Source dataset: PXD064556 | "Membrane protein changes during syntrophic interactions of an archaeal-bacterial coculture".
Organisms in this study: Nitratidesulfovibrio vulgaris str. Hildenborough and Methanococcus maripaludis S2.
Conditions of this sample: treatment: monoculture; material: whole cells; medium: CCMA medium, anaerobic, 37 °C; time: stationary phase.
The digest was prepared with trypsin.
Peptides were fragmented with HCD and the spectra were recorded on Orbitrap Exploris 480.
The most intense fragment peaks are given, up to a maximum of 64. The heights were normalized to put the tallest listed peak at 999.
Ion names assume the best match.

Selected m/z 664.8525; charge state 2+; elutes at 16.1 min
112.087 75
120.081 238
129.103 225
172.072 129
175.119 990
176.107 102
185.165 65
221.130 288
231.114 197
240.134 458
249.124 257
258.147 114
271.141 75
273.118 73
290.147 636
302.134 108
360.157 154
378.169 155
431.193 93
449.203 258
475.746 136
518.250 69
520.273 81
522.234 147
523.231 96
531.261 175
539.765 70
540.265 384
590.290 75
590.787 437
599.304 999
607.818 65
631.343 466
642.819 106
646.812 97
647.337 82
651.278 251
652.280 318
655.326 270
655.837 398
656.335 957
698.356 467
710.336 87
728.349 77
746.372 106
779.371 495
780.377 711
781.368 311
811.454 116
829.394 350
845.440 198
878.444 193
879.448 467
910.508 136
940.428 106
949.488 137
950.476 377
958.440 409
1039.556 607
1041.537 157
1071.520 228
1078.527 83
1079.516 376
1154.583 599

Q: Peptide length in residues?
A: Its length is 12 residues.

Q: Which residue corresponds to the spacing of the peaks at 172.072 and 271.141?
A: With a residue mass of 99.068, valine (V) matches the gap of 99.069.

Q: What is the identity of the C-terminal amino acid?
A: Arginine (R)

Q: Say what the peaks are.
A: 175.119 -> y1 +R, 290.147 -> y2 +D, 631.343 -> y5 +IVE, 746.372 -> y6 +D, 845.440 -> y7 +V, 172.072 -> b2 +NG, 271.141 -> b3 +V, 698.356 -> b7, 811.454 -> b8 +I, 910.508 -> b9 +V, 1039.556 -> b10 +E, 1154.583 -> b11 +D, 273.118 -> y2-NH3, 1041.537 -> y9-NH3, 656.335 -> parent-NH3^2, 112.087 -> imm R-NH3

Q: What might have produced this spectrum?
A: NGVGRVDIVEDR, high
Likely interfering peptide: FTEAVKEMTDR/2 at m/z 663.82, with 249.124 -> b2, 378.169 -> b3, 449.203 -> b4, 522.234 -> y4, 651.278 -> y5, 779.371 -> y6, 878.444 -> y7, 1078.527 -> y9